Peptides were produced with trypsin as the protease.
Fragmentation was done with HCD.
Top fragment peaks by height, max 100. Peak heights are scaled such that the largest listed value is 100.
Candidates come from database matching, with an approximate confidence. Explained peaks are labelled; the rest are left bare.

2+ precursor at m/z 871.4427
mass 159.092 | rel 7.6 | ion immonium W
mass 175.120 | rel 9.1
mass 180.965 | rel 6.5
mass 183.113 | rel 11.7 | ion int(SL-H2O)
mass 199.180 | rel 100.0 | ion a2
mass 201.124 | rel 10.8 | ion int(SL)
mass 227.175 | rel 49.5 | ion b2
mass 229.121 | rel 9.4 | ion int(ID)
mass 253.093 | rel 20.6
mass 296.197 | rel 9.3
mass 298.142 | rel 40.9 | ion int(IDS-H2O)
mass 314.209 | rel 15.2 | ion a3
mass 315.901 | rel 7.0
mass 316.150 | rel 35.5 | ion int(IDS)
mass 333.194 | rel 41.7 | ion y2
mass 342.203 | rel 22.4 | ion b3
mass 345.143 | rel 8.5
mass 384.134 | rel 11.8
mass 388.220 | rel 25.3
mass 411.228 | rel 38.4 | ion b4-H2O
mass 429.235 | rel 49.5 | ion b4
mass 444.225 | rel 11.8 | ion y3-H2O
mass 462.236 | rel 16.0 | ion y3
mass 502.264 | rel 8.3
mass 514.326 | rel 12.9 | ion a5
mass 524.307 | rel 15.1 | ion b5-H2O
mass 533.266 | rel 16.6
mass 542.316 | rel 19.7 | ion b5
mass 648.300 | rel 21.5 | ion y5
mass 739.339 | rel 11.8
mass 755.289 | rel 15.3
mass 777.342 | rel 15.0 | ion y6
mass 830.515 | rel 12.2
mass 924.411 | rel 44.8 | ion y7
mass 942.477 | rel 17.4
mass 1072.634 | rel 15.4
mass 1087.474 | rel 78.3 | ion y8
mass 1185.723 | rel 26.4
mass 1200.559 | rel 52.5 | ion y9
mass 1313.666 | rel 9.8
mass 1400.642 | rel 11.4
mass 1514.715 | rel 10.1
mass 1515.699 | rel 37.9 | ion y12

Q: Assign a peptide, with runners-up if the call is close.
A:
1) LIDSLIYFEDAEWK | confident, 99%

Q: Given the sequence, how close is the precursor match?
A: The calculated value is m/z 871.4378, and the resulting error is +5.6 ppm.

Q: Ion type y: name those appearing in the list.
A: y2, y3, y5, y6, y7, y8, y9 and y12.

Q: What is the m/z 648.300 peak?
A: The peak at m/z 648.300 is the ion y5, which here means the last 5 residues (DAEWK), charge 1+.